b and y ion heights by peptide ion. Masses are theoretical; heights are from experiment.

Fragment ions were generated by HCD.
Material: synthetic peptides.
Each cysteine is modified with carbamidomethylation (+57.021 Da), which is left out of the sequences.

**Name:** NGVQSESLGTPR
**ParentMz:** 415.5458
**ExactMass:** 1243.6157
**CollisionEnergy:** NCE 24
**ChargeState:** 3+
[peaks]
172.072	0.20 "b2+"
175.119	0.15 "y1+"
271.140	0.48 "b3+"
272.172	0.19 "y2+"
373.219	0.04 "y3+"
380.203	0.04 "y7++"
399.199	0.22 "b4+"
430.241	1.00 "y4+"
486.231	0.15 "b5+"
543.325	0.15 "y5+"
615.273	0.13 "b6+"
630.357	0.19 "y6+"
702.305	0.24 "b7+"
//

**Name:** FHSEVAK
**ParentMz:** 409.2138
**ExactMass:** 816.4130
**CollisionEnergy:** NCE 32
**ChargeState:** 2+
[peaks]
147.113	0.84 "y1+"
218.150	0.44 "y2+"
285.135	0.93 "b2+"
317.218	0.20 "y3+"
335.680	1.00 "y6++"
372.167	0.10 "b3+"
501.209	0.19 "b4+"
533.293	0.75 "y5+"
600.278	0.15 "b5+"
670.352	0.16 "y6+"
671.315	0.05 "b6+"
//

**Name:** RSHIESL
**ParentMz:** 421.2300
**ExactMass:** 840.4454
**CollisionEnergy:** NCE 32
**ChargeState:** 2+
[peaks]
110.071	0.05 "immonium H"
132.102	0.16 "y1+"
219.134	0.19 "y2+"
244.140	0.03 "b2+"
247.645	0.10 "b4++"
312.167	0.25 "b5++"
355.683	0.10 "b6++"
381.199	1.00 "b3+"
494.283	0.19 "b4+"
623.326	0.19 "b5+"
710.358	0.04 "b6+"
//

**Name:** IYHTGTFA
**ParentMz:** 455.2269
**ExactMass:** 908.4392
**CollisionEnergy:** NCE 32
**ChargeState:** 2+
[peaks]
237.123	0.85 "y2+"
277.155	0.04 "b2+"
337.169	0.03 "b6++"
338.171	0.04 "y3+"
414.214	0.94 "b3+"
496.240	0.04 "y5+"
515.261	0.30 "b4+"
572.283	0.31 "b5+"
633.299	0.10 "y6+"
673.330	1.00 "b6+"
796.362	0.16 "y7+"
820.399	0.09 "b7+"
//

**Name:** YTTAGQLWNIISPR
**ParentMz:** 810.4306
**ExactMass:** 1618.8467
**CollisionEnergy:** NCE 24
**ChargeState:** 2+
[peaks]
175.119	0.04 "y1+"
265.118	0.14 "b2+"
272.172	0.44 "y2+"
359.204	1.00 "y3+"
366.166	0.06 "b3+"
437.203	0.06 "b4+"
472.288	0.34 "y4+"
494.225	0.04 "b5+"
563.822	0.02 "y9++"
585.372	0.16 "y5+"
592.333	0.02 "y10++"
622.283	0.11 "b6+"
627.851	0.02 "y11++"
678.375	0.17 "y12++"
699.415	0.39 "y6+"
728.899	0.03 "y13++"
735.367	0.15 "b7+"
885.494	0.74 "y7+"
921.446	0.05 "b8+"
998.578	0.47 "y8+"
1035.489	0.04 "b9+"
1126.637	0.17 "y9+"
1148.573	0.10 "b10+"
1183.658	0.51 "y10+"
1254.695	0.17 "y11+"
1261.658	0.11 "b11+"
1348.690	0.04 "b12+"
1355.743	0.14 "y12+"
//

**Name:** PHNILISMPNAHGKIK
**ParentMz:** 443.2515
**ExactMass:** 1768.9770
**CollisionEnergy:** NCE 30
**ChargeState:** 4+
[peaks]
147.113	0.15 "y1+"
231.627	0.02 "b4++"
235.119	0.30 "b2+"
260.197	0.06 "y2+"
288.169	0.02 "b5++"
349.162	0.30 "b3+"
384.230	0.04 "y7++"
432.756	1.00 "y8++"
445.313	0.07 "y4+"
462.246	0.71 "b4+"
498.276	0.13 "y9++"
504.270	0.02 "b14+++"
541.792	0.27 "y10++"
558.315	0.05 "y15+++"
575.330	0.39 "b5+"
582.372	0.08 "y5+"
598.334	0.16 "y11++"
653.409	0.09 "y6+"
688.414	0.02 "b6+"
691.854	0.03 "b13++"
767.452	0.08 "y7+"
775.446	0.01 "b7+"
864.505	0.46 "y8+"
995.545	0.02 "y9+"
1082.578	0.03 "y10+"
//